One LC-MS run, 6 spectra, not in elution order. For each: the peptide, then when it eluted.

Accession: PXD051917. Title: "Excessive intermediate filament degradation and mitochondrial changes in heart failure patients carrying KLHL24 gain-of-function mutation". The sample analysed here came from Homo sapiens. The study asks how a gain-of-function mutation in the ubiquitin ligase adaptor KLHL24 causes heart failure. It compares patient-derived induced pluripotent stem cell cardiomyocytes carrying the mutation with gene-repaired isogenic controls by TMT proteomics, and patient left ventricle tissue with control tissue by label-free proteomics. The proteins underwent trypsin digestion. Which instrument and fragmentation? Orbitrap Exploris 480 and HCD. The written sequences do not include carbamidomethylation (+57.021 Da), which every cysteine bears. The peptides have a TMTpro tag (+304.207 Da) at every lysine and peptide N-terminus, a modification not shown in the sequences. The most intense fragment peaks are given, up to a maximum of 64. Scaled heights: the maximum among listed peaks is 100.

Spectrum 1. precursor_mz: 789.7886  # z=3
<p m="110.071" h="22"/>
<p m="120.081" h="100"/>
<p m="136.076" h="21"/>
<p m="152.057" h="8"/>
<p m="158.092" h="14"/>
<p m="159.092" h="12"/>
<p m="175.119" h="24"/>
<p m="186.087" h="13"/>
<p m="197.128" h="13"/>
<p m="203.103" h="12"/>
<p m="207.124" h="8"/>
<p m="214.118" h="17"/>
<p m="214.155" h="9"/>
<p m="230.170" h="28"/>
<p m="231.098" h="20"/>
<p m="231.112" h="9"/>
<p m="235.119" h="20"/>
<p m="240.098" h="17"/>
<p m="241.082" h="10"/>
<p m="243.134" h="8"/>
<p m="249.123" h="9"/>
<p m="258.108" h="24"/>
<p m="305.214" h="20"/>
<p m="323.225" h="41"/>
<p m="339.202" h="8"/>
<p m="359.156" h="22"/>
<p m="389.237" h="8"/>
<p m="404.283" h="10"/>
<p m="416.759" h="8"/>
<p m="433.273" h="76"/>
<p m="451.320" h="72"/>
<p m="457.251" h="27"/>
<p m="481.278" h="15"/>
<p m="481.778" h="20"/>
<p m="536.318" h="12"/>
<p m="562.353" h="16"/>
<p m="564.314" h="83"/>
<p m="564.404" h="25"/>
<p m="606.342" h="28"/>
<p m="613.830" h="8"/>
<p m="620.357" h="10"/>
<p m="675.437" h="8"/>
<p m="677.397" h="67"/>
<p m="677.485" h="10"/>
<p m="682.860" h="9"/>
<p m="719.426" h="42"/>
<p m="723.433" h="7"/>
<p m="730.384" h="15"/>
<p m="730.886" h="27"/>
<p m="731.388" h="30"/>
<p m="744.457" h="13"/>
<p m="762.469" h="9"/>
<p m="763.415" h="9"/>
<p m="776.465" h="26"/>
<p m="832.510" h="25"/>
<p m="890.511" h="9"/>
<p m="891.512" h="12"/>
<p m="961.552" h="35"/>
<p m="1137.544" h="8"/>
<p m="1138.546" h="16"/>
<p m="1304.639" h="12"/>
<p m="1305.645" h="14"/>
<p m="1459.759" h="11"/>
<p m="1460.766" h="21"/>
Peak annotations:
* 451.320 = y1
* 564.404 = y2
* 677.485 = y3
* 606.342 = b3
* 719.426 = b4
* 832.510 = b5
* 961.552 = b6
* 305.214 = tag ion
Best hit: SVDILELTEQEELLK (very strong, 98%)
RT: 128.5 min

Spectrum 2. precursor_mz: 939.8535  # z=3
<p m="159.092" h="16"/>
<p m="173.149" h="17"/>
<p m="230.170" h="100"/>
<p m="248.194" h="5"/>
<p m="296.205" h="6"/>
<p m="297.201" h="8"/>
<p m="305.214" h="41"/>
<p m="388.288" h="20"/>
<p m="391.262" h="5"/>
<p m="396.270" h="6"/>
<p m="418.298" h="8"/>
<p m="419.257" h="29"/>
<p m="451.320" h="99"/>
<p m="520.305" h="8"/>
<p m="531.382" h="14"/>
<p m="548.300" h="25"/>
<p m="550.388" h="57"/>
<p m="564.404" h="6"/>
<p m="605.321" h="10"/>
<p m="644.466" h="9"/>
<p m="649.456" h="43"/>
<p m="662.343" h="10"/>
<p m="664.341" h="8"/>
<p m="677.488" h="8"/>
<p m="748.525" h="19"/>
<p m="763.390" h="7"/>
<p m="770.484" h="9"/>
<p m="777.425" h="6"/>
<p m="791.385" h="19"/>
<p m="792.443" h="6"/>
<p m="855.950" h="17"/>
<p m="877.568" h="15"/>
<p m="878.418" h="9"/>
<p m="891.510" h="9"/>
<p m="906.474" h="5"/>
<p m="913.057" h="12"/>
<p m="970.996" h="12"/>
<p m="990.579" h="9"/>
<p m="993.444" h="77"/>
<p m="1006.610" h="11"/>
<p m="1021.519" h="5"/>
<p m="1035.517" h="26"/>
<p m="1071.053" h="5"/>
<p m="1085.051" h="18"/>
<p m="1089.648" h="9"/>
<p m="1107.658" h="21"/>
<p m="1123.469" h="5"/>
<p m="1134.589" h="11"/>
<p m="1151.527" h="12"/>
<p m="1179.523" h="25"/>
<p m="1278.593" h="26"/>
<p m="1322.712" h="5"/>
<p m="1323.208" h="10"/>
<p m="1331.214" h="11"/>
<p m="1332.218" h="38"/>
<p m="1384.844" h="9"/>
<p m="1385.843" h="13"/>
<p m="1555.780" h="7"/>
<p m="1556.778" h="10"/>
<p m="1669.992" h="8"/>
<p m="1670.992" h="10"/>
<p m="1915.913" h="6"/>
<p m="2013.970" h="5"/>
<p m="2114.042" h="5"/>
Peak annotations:
* 451.320 = y1
* 550.388 = y2
* 649.456 = y3
* 748.525 = y4
* 877.568 = y5
* 1006.610 = y6
* 1107.658 = y7
* 770.484 = y8^2
* 913.057 = y10^2
* 419.257 = b1
* 548.300 = b2
* 605.321 = b3
* 662.343 = b4
* 791.385 = b5
* 878.418 = b6
* 993.444 = b7
* 1179.523 = b8
* 1278.593 = b9
* 855.950 = b10^2
* 906.474 = b11^2
* 970.996 = b12^2
* 1035.517 = b13^2
* 1085.051 = b14^2
* 1134.589 = b15^2
* 1089.648 = y7-H2O
* 391.262 = a1
* 520.305 = a2
* 763.390 = a5
* 1151.527 = a8
* 792.443 = int KTEE
* 159.092 = imm W
* 305.214 = tag ion
Best hit: NEGGESDWVKTEEVVVK (very strong, 99%)
RT: 95.5 min

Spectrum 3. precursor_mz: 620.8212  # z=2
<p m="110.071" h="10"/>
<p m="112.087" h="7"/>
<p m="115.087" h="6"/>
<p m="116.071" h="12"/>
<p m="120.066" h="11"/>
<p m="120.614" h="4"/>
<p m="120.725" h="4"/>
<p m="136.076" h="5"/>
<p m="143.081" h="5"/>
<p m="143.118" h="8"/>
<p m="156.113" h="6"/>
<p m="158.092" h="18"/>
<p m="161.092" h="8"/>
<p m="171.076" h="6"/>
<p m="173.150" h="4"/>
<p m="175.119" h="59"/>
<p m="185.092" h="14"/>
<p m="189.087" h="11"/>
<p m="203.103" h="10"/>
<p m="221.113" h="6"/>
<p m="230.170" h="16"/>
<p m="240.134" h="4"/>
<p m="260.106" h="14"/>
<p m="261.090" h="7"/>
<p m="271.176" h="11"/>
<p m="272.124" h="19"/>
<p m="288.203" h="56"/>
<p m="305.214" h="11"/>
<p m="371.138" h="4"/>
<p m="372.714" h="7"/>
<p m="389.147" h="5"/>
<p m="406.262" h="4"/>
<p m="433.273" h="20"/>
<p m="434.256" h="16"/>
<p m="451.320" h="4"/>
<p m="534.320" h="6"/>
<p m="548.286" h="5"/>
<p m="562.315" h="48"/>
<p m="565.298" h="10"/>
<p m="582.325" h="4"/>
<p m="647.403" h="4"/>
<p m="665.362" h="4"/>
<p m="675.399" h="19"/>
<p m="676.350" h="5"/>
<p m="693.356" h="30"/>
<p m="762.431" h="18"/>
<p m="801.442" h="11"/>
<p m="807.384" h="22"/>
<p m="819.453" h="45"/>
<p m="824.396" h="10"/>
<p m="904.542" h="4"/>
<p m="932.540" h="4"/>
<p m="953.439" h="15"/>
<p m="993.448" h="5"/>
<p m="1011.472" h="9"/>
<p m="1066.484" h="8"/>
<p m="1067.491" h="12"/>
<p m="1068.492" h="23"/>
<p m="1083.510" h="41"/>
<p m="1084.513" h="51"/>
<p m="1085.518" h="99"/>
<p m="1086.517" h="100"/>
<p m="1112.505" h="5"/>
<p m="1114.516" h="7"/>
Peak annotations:
* 175.119 = y1
* 288.203 = y2
* 548.286 = y4
* 676.350 = y5
* 807.384 = y6
* 434.256 = b1
* 565.298 = b2
* 693.356 = b3
* 824.396 = b4
* 953.439 = b5
* 158.092 = y1-NH3
* 271.176 = y2-NH3
* 406.262 = a1
* 665.362 = a3
* 371.138 = int QME-H2O
* 389.147 = int QME
* 112.087 = imm R-NH3
* 305.214 = tag ion
Best hit: EMQMELR (very strong, 99%)
RT: 76.2 min

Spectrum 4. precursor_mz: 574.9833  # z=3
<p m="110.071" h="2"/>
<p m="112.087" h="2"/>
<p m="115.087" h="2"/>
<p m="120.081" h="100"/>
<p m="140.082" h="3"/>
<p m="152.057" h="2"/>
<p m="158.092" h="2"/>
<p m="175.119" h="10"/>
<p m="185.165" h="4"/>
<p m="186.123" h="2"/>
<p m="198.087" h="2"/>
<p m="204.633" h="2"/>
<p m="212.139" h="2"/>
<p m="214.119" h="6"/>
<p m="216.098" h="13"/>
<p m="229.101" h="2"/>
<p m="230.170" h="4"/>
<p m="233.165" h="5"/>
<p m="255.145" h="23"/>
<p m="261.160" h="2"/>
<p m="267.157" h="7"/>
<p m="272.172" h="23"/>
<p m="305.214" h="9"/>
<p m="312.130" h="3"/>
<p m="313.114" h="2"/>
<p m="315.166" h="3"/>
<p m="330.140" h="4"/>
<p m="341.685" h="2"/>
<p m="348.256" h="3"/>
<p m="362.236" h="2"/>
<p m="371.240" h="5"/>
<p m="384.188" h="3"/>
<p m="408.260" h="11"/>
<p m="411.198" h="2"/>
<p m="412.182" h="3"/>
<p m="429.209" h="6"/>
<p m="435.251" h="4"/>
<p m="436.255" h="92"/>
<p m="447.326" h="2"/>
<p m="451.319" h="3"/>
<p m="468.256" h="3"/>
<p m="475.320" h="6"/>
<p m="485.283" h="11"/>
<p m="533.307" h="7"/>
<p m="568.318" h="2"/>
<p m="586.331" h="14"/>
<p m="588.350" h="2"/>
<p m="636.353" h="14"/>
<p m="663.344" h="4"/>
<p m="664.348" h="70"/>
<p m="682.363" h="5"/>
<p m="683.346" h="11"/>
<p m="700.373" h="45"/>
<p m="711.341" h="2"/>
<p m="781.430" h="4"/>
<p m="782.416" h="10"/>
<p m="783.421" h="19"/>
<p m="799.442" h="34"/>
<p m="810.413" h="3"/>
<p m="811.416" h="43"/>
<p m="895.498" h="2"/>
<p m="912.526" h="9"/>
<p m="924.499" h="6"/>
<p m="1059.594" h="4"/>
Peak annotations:
* 175.119 = y1
* 272.172 = y2
* 371.240 = y3
* 186.123 = y3^2
* 485.283 = y4
* 586.331 = y5
* 700.373 = y6
* 799.442 = y7
* 912.526 = y8
* 1059.594 = y9
* 436.255 = b1
* 533.307 = b2
* 664.348 = b3
* 811.416 = b4
* 924.499 = b5
* 158.092 = y1-NH3
* 255.145 = y2-NH3
* 468.256 = y4-NH3
* 568.318 = y5-H2O
* 682.363 = y6-H2O
* 683.346 = y6-NH3
* 341.685 = y6-H2O^2
* 781.430 = y7-H2O
* 782.416 = y7-NH3
* 895.498 = y8-NH3
* 408.260 = a1
* 636.353 = a3
* 783.421 = a4
* 198.087 = int NT-H2O
* 214.119 = int VN
* 216.098 = int NT
* 229.101 = int PM
* 233.165 = int FI-CO
* 261.160 = int FI
* 312.130 = int NTN-H2O
* 315.166 = int VNT
* 330.140 = int NTN
* 429.209 = int VNTN
* 112.087 = imm R-NH3
* 120.081 = imm F
* 305.214 = tag ion
Best hit: MPMFIVNTNVPR (very strong, 99%)
RT: 113.4 min

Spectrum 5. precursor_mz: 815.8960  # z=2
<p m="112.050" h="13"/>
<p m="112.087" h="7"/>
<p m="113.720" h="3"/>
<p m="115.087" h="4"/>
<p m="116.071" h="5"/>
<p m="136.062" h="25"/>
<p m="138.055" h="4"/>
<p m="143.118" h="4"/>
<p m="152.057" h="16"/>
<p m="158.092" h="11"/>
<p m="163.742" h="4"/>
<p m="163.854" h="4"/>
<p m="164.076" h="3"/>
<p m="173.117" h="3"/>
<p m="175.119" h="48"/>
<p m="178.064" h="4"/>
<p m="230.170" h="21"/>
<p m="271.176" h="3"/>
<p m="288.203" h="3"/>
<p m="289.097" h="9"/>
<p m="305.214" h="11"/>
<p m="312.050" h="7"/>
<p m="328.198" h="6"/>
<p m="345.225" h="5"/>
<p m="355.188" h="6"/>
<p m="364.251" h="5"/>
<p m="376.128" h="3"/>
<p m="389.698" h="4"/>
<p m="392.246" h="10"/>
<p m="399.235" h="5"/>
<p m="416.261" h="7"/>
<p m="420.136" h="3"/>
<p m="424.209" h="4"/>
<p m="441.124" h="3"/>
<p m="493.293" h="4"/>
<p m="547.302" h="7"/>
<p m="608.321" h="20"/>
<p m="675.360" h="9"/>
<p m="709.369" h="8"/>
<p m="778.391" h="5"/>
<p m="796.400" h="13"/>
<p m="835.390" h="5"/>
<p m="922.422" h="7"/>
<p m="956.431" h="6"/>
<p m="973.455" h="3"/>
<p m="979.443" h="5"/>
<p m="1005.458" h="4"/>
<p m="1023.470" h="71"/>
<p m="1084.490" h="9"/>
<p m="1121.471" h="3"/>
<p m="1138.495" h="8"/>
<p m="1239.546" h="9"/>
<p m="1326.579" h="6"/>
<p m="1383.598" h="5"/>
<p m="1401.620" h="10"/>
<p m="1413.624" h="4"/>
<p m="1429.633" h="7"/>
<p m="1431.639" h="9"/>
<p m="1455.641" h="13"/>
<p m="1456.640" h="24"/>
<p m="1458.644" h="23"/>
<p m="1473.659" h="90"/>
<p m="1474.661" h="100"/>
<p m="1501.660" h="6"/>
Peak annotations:
* 175.119 = y1
* 288.203 = y2
* 345.225 = y3
* 416.261 = y4
* 547.302 = y5
* 675.360 = y6
* 835.390 = y7
* 922.422 = y8
* 1023.470 = y9
* 1138.495 = y10
* 1239.546 = y11
* 392.246 = b1
* 493.293 = b2
* 608.321 = b3
* 709.369 = b4
* 796.400 = b5
* 956.431 = b6
* 1084.490 = b7
* 158.092 = y1-NH3
* 271.176 = y2-NH3
* 328.198 = y3-NH3
* 399.235 = y4-NH3
* 1005.458 = y9-H2O
* 1121.471 = y10-NH3
* 778.391 = b5-H2O
* 364.251 = a1
* 376.128 = int SCQ
* 420.136 = int CQM
* 112.087 = imm R-NH3
* 305.214 = tag ion
Best hit: STDTSCQMAGLR (very strong, 99%)
RT: 63.8 min

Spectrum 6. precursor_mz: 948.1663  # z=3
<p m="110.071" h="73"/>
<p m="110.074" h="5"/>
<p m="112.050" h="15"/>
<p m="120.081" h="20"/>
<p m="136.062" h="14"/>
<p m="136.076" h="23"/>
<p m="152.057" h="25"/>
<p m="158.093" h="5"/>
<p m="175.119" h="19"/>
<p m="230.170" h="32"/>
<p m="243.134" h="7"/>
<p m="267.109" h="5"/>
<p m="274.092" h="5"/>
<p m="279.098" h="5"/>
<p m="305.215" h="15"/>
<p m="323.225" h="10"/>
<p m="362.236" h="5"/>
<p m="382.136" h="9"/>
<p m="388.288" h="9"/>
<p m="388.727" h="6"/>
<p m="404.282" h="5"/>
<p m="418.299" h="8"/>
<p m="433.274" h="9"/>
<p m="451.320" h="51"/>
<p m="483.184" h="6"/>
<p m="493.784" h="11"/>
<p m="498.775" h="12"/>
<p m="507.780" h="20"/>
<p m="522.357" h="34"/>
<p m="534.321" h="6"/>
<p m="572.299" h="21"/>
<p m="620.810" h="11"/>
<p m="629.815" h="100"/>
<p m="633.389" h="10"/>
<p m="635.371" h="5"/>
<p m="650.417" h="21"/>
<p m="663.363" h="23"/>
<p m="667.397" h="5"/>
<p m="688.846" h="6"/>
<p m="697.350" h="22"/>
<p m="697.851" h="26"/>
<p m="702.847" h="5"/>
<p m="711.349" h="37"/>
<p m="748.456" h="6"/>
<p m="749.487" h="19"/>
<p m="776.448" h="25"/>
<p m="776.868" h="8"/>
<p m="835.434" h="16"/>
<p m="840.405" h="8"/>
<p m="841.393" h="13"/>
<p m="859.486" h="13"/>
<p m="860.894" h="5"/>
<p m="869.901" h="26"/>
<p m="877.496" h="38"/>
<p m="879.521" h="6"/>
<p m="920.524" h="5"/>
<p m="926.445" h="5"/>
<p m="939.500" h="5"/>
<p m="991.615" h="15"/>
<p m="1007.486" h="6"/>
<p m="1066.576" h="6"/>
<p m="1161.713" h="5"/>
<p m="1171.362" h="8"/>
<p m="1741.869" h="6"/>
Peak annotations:
* 451.320 = y1
* 522.357 = y2
* 650.417 = y3
* 749.487 = y4
* 991.615 = y6
* 1161.713 = y8
* 362.236 = b1
* 433.274 = b2
* 534.321 = b3
* 663.363 = b4
* 776.448 = b5
* 877.496 = b6
* 507.780 = b7^2
* 572.299 = b8^2
* 629.815 = b9^2
* 711.349 = b10^2
* 776.868 = b11^2
* 841.393 = b12^2
* 869.901 = b13^2
* 926.445 = b14^2
* 633.389 = y3-NH3
* 859.486 = b6-H2O
* 498.775 = b7-H2O^2
* 620.810 = b9-H2O^2
* 860.894 = b13-H2O^2
* 635.371 = a4
* 748.456 = a5
* 243.134 = int EL
* 267.109 = int HE
* 279.098 = int DY
* 382.136 = int HED
* 483.184 = int THED
* 110.071 = imm H
* 136.076 = imm Y
* 305.215 = tag ion
Best hit: GATELTHEDYMEGILEVQAK (very strong, 99%)
RT: 130.0 min